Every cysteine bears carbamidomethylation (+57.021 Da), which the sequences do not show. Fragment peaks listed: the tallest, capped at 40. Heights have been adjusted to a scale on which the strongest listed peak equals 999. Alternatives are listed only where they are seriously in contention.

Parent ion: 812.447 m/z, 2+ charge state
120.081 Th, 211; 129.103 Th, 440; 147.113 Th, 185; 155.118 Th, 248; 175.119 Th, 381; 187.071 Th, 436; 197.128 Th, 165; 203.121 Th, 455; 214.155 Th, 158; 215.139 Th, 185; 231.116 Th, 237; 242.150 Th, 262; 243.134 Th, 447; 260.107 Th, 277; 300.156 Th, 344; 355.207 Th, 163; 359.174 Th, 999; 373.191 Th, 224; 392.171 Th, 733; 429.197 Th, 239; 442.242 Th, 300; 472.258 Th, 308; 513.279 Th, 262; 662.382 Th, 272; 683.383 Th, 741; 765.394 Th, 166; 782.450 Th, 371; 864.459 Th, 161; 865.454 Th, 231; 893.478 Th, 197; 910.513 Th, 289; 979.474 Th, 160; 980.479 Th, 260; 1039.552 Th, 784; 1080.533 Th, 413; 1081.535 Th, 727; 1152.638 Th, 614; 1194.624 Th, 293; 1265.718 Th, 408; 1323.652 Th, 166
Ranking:
  VMQLLEQVGLASHAK, very high
Molecular formula: C71H122N20O21S; Matched intensity: 60%; Backbone bonds with an ion: 11 of 14; Taxon: Myxococcus xanthus; Measured neutral mass: 1622.879 Da
Marked peaks: 129.103: y1-H2O; 147.113: y1; 203.121: a2; 214.155: int. QL-CO; 215.139: int. LE-CO; 231.116: b2; 242.150: int. QL; 243.134: int. LE; 260.107: int. MQ; 355.207: y3; 359.174: b3; 373.191: int. MQL; 442.242: y4; 472.258: b4; 513.279: y5; 683.383: y7; 782.450: y8; 893.478: y9-NH3; 910.513: y9; 1039.552: y10; 1152.638: y11; 1265.718: y12
Likely co-fragmented peptide: GELEITDVNAEYLR (2+, m/z 811.41): 175.119: y1; 187.071: b2; 300.156: b3; 429.197: b4; 864.459: y7; 1080.533: y9

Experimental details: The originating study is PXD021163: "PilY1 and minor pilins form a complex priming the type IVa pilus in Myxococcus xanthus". The analysed material came from Myxococcus xanthus DK 1622. Conditions of this sample: strain: DK1622 derivative. Proteins were digested with trypsin. Instrument = Q Exactive.